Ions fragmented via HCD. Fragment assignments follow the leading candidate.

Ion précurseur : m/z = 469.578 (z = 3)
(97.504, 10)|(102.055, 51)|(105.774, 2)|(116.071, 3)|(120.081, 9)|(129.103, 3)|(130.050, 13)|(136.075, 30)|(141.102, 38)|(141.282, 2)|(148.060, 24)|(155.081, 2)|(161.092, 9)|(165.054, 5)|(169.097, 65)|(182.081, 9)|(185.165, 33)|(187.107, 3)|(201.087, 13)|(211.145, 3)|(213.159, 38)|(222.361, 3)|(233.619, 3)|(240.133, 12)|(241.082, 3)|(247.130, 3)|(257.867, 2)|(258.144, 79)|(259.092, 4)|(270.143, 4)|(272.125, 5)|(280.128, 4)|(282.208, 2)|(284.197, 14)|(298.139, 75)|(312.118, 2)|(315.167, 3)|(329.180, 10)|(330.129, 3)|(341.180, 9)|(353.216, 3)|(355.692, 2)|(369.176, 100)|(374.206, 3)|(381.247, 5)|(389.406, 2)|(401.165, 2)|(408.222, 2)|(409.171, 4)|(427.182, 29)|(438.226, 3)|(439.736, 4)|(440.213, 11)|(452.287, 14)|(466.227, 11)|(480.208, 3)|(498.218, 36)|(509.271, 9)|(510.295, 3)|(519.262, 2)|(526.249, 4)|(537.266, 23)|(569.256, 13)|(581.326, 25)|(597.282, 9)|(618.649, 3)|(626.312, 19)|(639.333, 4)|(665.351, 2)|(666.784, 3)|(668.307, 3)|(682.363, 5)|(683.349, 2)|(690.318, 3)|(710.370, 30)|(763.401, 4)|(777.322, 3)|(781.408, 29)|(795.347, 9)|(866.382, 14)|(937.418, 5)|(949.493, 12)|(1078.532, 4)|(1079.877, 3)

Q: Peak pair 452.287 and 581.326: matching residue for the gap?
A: The gap is 129.039, which matches glutamate (E), residue mass 129.043.

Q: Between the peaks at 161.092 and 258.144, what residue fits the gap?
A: Gap of 97.052 observed, consistent with residue mass 97.053 for proline (P).

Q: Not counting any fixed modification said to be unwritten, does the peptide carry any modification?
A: None to report.

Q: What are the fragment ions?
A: 161.092: y2 +AA; 258.144: y3 +P; 329.180: y4 +A; 626.312: y7 +PAE; 213.159: b2 +VL; 284.197: b3 +A; 381.247: b4 +P; 452.287: b5 +A; 581.326: b6 +E; 710.370: b7 +E; 781.408: b8 +A; 949.493: b10 +PA; 1078.532: b11 +E; 240.133: y3-18; 440.213: y5-18; 937.418: y10-18; 763.401: b8-18; 185.165: a2; 272.125: int. AEA; 280.128: int. PAE-18; 298.139: int. PAE; 312.118: int. AEE-18; 330.129: int. AEE; 353.216: int. LAPA; 369.176: int. APAE; 401.165: int. AEEA; 427.182: int. PAEE; 466.227: int. PAEAP; 498.218: int. PAEEA; 537.266: int. PAEAPA; 102.055: Imm-E

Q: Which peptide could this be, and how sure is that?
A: VLAPAEEAPAEAPAA (very high)

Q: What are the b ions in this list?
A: b2, b3, b4, b5, b6, b7, b8, b10 and b11.

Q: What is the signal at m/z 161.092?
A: The m/z 161.092 peak is y2, meaning the last 2 residues (AA), charge 1+.

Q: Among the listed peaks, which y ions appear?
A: y2, y3, y4 and y7.